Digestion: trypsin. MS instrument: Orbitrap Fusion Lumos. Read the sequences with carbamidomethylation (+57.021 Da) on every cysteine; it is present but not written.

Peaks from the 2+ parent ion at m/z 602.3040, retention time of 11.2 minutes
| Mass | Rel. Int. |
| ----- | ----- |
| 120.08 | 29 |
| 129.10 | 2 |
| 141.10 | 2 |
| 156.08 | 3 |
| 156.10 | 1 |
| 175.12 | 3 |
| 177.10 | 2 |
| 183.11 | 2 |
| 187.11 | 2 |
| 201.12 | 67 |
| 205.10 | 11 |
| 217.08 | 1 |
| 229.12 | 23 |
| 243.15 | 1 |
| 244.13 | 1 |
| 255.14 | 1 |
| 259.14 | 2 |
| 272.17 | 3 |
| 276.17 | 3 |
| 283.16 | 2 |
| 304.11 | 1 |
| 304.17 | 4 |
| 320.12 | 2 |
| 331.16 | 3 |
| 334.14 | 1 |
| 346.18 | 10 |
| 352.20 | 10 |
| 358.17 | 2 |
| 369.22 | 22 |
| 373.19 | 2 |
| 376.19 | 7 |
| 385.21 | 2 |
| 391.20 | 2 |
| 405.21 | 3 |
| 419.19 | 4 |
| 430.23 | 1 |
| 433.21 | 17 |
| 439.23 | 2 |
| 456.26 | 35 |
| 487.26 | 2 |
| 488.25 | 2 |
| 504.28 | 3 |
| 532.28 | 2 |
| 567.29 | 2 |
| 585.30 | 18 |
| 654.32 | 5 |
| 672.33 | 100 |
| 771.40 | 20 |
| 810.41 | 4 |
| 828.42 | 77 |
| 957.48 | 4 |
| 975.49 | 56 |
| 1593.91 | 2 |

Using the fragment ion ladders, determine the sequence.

Precursor (2+) at m/z 602.3040: neutral mass 1202.593 Da.

Reading the y ions from the C-terminus, with water plus a proton (19.018) as the start:
y1 175.12: +156.10 = R
y2 272.17: +97.05 = P
y3 369.22: +97.05 = P
y4 456.26: +87.04 = S
y5 585.30: +129.04 = E
y6 672.33: +87.03 = S
y7 771.40: +99.07 = V
y8 828.42: +57.02 = G
y9 975.49: +147.07 = F
What is left from the last y ion to MH+: 228.11 = possibly D + L/I, or E + V, or M + P

b ladder from the N-terminus, baseline proton = 1.007:
b2 229.12: +228.11 = possibly D + L/I, or E + V, or M + P
b3 376.19: +147.07 = F
b4 433.21: +57.02 = G
b5 532.28: +99.07 = V

Sequence with mass gaps: (228.11 Da)FGVSESPPR.

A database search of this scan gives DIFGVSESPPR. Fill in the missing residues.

Gap 228.11 -> DI (228.111)
Peptide mass: 1202.593 Da (calculated).

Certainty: almost certain
Interpreted peaks: imm F at 120.08, y(1) at 175.12, internal-FG-CO at 177.10, internal-VS at 187.11, a(2) at 201.12, internal-FG at 205.10, internal-SE at 217.08, b(2) at 229.12, internal-GVS at 244.13, y(2)-NH3 at 255.14, y(2) at 272.17, internal-SES at 304.11, internal-FGV at 304.17, y(3)-NH3 at 352.20, b(3)-H2O at 358.17, y(3) at 369.22, b(3) at 376.19, internal-FGVS at 391.20, a(4) at 405.21, b(4) at 433.21, y(4)-NH3 at 439.23, y(4) at 456.26, y(9)++ at 488.25, a(5) at 504.28, b(5) at 532.28, y(5)-H2O at 567.29, y(5) at 585.30, y(6)-H2O at 654.32, y(6) at 672.33, y(7) at 771.40, y(8)-H2O at 810.41, y(8) at 828.42, y(9)-H2O at 957.48, y(9) at 975.49